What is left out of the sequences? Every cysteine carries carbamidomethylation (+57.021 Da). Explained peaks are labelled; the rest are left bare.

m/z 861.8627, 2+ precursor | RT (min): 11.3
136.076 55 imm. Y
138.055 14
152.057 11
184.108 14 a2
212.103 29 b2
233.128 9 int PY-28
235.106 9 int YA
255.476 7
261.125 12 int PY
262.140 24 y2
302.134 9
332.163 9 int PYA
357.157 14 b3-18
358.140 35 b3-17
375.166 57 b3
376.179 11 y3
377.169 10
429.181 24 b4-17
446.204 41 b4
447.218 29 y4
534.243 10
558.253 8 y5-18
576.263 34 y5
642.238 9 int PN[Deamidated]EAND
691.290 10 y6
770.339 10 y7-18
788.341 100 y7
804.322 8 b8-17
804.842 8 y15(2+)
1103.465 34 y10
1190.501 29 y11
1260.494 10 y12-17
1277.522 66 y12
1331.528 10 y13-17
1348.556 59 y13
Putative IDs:
  NPYASSSNNPN[Deamidated]EANDK 0.98
Elemental formula: C69H103N21O31
Theoretical neutral mass: 1721.7129 Da
Error: -1.2 ppm
Share of listed intensity explained: 93%
Bond coverage: 12 of 15
From protein: Helix-turn-helix domain-containing protein (GPY51_13130, A0A6L9JPJ9)
Location: 9-24
Observed mass: 1721.711 Da

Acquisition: Species sampled: Photorhabdus laumondii. The digestion used trypsin. Source instrument: Q Exactive.